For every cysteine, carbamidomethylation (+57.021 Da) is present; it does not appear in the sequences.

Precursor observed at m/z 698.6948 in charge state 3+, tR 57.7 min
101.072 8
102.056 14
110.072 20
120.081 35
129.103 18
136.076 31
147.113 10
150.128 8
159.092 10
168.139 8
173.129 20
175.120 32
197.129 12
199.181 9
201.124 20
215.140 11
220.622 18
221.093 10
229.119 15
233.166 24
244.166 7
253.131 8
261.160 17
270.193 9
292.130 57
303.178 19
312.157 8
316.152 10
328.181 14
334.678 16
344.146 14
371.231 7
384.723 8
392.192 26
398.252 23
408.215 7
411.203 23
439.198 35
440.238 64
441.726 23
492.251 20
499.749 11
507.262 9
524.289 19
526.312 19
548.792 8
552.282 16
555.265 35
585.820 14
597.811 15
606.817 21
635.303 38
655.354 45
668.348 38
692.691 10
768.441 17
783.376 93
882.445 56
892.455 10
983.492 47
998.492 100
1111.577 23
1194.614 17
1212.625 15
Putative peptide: RLQQELDDLTVDLDHQR
Certainty: near certain, 99%
Modified residues: none | Chemical formula: C87H144N28O32 | Share of listed intensity explained: 69% | Cleavages seen: 14 of 16 | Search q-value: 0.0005 | Protein match: Myosin-10 (MYH10, P35580) | Position in protein: 1424-1440 | Taxon: Homo sapiens | Peptide ends: one end was not made by the enzyme
Marked peaks: 101.072: immonium Q, 102.056: immonium E, 110.072: immonium H, 173.129: internal-TV-28, 175.120: y1, 197.129: internal-LT-18, 201.124: internal-TV, 215.140: internal-LT, 220.622: y3^2, 229.119: internal-LD, 270.193: b2, 303.178: y2, 316.152: internal-TVD, 328.181: b5^2, 334.678: y5^2, 344.146: internal-LDD, 384.723: b6^2, 392.192: y6^2, 398.252: b3, 440.238: y3, 441.726: y7^2, 492.251: y8^2, 499.749: b8^2, 526.312: b4, 548.792: y9^2, 555.265: y4, 597.811: b10-18^2, 606.817: b10^2, 655.354: b5, 668.348: y5, 692.691: p-18^3, 768.441: b6, 783.376: y6, 882.445: y7, 983.492: y8, 998.492: b8, 1111.577: b9, 1194.614: b10-18, 1212.625: b10

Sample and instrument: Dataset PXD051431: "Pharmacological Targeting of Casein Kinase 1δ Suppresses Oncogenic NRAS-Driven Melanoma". Species sampled: Homo sapiens. Experimental condition: strain: SK-MEL-103; material: cells; treatment: bait: FLAG-S-NRAS Q61R; extract: tandem affinity purification (anti-FLAG then S-protein). Proteolytic enzyme: trypsin. Setup: Q Exactive, HCD.